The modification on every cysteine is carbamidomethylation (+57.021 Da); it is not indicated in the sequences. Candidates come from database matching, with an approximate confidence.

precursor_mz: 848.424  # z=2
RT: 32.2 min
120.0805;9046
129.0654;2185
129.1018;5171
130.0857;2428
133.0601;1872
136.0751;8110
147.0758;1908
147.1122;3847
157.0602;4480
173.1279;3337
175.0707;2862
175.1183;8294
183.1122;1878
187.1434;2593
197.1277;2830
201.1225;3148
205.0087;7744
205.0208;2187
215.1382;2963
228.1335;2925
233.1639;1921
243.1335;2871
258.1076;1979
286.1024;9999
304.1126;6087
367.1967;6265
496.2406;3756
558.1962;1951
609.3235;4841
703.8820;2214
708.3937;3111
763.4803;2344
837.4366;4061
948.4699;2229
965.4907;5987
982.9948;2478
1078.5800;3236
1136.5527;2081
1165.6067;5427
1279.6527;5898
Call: SSELNSLQEVLEGYK
Estimated probability: 0.99
Formula: C73H118N18O28
Intensity explained: 69%
Backbone bonds with an ion: 12 of 14
Measured neutral mass: 1694.833 Da
Termini: one end was not made by the enzyme
Residues whose order the peaks leave open: G13-Y14
Fragment matches:
147.1122 → y1
367.1967 → y3
496.2406 → y4
609.3235 → y5
708.3937 → y6
837.4366 → y7
965.4907 → y8
1078.5800 → y9
1165.6067 → y10
1279.6527 → y11
175.0707 → b2
304.1126 → b3
129.1018 → y1-H2O
130.0857 → y1-NH3
948.4699 → y8-NH3
157.0602 → b2-H2O
286.1024 → b3-H2O
147.0758 → a2
173.1279 → int SL-CO
183.1122 → int SL-H2O
201.1225 → int SL
215.1382 → int EL-CO
228.1335 → int LN
243.1335 → int EL
258.1076 → int QE
136.0751 → Imm-Y

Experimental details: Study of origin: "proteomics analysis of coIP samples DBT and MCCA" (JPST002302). Sample species: Mus musculus. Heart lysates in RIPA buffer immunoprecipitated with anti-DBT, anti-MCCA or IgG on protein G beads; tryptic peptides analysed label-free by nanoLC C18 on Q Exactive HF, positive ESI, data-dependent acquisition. Experimental condition: genotype: wild type; treatment: anti-MCCA antibody pull-down. enzyme=trypsin. Precursor fragmentation: HCD.